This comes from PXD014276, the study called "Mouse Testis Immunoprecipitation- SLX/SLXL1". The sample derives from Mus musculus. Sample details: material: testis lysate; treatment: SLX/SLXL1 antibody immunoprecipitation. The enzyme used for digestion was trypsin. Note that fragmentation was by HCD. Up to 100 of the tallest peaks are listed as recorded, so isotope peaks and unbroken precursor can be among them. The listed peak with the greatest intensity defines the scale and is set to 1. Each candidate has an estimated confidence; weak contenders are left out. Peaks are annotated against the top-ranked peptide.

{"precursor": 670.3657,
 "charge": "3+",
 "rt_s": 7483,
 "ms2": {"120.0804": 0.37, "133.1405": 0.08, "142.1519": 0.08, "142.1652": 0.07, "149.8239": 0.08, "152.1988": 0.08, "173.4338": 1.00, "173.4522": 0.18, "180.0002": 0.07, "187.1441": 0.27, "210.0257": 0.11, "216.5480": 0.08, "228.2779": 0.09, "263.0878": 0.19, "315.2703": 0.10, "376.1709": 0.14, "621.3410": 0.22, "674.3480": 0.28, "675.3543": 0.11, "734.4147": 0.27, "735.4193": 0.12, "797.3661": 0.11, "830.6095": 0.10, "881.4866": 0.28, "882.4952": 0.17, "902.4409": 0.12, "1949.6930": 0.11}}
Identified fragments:
imm. F: 120.0804
b5: 621.3410
y6: 674.3480
y6 iso1: 675.3543
b6: 734.4147
b6 iso1: 735.4193
b7: 881.4866
b7 iso1: 882.4952
y8: 902.4409
Assignment: HEQILLFLLNNPTNQSK
Chance of being right: 0.90
Mods: none | Elemental formula: C90H145N25O27 | Explained intensity: 40% | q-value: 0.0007 | Protein match: Tudor domain-containing protein 1 (Tdrd1, Q99MV1) | Residues: 1146-1162